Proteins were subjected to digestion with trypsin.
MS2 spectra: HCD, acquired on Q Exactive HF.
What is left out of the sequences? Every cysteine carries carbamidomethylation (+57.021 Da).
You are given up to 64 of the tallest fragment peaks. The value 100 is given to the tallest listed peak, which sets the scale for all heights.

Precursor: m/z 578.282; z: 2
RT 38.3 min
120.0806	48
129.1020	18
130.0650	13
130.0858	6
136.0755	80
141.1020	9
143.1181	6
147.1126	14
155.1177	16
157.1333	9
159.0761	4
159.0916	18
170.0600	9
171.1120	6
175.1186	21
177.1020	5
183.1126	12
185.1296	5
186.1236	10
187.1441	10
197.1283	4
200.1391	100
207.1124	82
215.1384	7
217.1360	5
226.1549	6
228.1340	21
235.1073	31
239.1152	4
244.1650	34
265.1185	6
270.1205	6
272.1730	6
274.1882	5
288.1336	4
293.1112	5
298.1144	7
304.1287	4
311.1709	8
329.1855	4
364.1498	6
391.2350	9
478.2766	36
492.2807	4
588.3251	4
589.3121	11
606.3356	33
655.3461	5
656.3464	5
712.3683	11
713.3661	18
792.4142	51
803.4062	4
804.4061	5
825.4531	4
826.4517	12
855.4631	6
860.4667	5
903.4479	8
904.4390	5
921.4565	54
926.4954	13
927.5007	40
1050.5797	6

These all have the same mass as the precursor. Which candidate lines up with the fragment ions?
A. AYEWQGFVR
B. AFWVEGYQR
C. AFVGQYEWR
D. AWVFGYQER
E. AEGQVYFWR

AYEWQGFVR, listed as A.

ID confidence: 99%
Fragment ions:
120.0806: Imm-F
136.0755: Imm-Y
159.0916: Imm-W
175.1186: y1
207.1124: a2
235.1073: b2
265.1185: YE-CO internal
274.1882: y2
293.1112: YE internal
364.1498: b3
478.2766: y4
589.3121: y5-NH3
606.3356: y5
792.4142: y6
903.4479: y7-H2O
921.4565: y7